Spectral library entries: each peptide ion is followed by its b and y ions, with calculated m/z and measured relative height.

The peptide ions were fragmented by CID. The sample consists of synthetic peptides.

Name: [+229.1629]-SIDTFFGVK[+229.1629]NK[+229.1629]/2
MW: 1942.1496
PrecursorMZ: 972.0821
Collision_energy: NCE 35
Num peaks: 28
317.202 10 b1
376.276 60 y1
430.286 8 b2
490.319 14 y2
502.337 5 y5²⁺
545.313 77 b3
575.871 10 y6²⁺
646.361 19 b4
649.405 7 y7²⁺
699.929 55 y8²⁺
727.426 11 b9²⁺
757.443 11 y9²⁺
784.448 23 b10²⁺
793.429 34 b5
813.985 16 y10²⁺
847.577 42 y3
940.498 100 b6
946.645 10 y4
997.519 18 b7
1003.666 49 y5
1096.588 19 b8
1150.735 40 y6
1297.803 18 y7
1398.851 60 y8
1453.846 11 b9
1513.878 12 y9
1567.888 11 b10
1626.962 7 y10

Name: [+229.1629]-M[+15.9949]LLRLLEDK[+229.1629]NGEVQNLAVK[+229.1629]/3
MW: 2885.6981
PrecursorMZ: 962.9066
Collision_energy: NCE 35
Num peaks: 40
376.276 25 y1
377.206 5 b1
475.344 15 y2
490.290 1 b2
546.381 29 y3
557.846 2 b7²⁺
603.374 3 b3
650.875 19 y10²⁺
659.465 15 y4
759.475 3 b4
773.508 23 y5
793.989 6 b9²⁺
829.504 4 y11²⁺
851.010 100 b10²⁺
872.559 3 b5
879.521 14 b11²⁺
887.017 5 y12²⁺
901.567 23 y6
944.042 55 b12²⁺
951.538 7 y13²⁺
985.643 4 b6
993.577 37 b13²⁺
1000.635 14 y7
1008.081 1 y14²⁺
1057.606 35 b14²⁺
1064.623 1 y15²⁺
1114.686 28 b7
1129.678 4 y8
1142.673 3 y16²⁺
1171.169 48 b16²⁺
1186.699 27 y9
1199.215 5 y17²⁺
1206.688 27 b17²⁺
1229.713 3 b8
1256.222 18 b18²⁺
1300.742 7 y10
1586.970 3 b9
1701.013 3 b10
1887.077 2 b12
1986.146 1 b13

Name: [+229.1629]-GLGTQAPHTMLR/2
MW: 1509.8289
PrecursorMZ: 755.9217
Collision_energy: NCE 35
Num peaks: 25
287.192 19 b1
288.203 11 y2
377.705 1 y6²⁺
400.276 21 b2
419.243 8 y3
457.297 15 b3
496.280 20 b8²⁺
520.291 13 y4
546.804 32 b9²⁺
558.345 20 b4
612.324 30 b10²⁺
657.350 10 y5
668.866 38 b11²⁺
686.403 100 b5
757.441 10 b6
825.440 38 y7
854.493 7 b7
953.499 20 y8
991.552 15 b8
1054.546 19 y9
1092.600 7 b9
1111.568 49 y10
1223.640 13 b10
1224.652 18 y11
1336.724 20 b11